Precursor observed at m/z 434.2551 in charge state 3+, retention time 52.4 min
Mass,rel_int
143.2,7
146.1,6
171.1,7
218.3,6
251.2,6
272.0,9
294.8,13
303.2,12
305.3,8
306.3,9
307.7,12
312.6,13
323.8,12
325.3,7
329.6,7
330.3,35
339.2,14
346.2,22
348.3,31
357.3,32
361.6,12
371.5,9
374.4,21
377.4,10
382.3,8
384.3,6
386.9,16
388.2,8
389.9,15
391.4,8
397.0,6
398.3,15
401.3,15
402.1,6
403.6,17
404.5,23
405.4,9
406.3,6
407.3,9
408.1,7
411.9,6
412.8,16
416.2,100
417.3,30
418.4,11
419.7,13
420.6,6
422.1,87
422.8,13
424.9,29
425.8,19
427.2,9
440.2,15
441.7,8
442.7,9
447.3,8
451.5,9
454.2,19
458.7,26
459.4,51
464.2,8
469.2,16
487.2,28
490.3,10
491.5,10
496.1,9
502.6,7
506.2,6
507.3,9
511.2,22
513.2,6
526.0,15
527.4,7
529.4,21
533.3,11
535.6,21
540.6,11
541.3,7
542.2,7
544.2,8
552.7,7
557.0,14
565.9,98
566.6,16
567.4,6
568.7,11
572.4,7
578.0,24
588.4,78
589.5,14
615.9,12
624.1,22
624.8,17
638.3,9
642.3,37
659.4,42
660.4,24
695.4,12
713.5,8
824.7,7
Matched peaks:
ion	m/z
y2 +AK	218.3
y3 +Q	346.2
y4 +I	459.4
y5 +E	588.4
y6 +A	659.4
y6(2+)	330.3
y7(2+) +L	386.9
y9(2+) +LS	487.2
y11(2+) +TG	565.9
b2 +AV	171.1
b6	529.4
b7 +L	642.3
b8 +A	713.5
b8(2+)	357.3
b9(2+) +E	422.1
b12(2+) +IQA	578.0
b8-18(2+)	348.3
a2	143.2
y5+i	589.5
Possible sequences:
1. AVTGLSLAEIQAK - very high
Modifications: none; Formula: C57H101N15O19; Calculated monoisotopic mass: 1299.7398 Da; Share of listed intensity explained: 38%; Backbone bonds with an ion: 9 of 12; Order not fixed by the main ion series: A1-V2, T3-G4, L5-S6

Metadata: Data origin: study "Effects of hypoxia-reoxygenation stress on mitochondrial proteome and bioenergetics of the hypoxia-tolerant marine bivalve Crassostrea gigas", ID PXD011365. The biological material was derived from Magallana gigas. Sample details: material: gill mitochondria. The peptides result from digestion with trypsin. The fragmentation method was CID. Fragments were measured at unit resolution, so match them within 0.5 m/z.